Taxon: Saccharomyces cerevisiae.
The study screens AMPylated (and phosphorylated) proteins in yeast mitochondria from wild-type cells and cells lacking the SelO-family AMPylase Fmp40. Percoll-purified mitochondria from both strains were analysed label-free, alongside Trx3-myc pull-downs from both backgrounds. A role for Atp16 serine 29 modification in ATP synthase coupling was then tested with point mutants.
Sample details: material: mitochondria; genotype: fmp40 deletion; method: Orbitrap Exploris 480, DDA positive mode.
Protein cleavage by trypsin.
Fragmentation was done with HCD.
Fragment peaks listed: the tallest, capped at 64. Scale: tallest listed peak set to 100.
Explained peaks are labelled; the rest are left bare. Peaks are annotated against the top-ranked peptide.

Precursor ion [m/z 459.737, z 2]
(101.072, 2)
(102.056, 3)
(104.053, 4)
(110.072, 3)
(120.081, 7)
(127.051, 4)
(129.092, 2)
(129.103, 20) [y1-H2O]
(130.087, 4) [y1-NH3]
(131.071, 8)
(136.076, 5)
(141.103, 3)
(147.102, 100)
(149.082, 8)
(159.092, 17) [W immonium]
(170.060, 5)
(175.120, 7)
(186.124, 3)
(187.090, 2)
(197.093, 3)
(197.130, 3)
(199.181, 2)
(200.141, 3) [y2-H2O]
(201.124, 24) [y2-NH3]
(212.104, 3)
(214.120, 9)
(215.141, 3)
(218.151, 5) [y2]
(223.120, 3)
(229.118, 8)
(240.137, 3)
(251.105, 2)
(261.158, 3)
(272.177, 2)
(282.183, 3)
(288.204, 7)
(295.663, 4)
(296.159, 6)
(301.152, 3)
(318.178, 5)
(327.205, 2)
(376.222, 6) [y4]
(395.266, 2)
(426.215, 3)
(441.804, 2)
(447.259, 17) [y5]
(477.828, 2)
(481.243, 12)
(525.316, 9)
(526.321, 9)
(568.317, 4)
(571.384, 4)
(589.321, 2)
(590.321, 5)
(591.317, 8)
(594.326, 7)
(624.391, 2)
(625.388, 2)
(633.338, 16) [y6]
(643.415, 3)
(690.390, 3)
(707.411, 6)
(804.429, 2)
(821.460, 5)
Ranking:
- GDLWASAAK, fairly confident
Theoretical neutral mass: 917.4607 Da | Matched intensity: 25% | Bond coverage: 4 of 8 | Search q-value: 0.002 | Protein: Ribosome assembly protein RSM22, mitochondrial (RSM22, P36056) | Residues: 542-550 | Species: Saccharomyces cerevisiae | Neutral mass: 917.459 Da | Residues the ladder does not order: G1-L3, S6-A7, A8-K9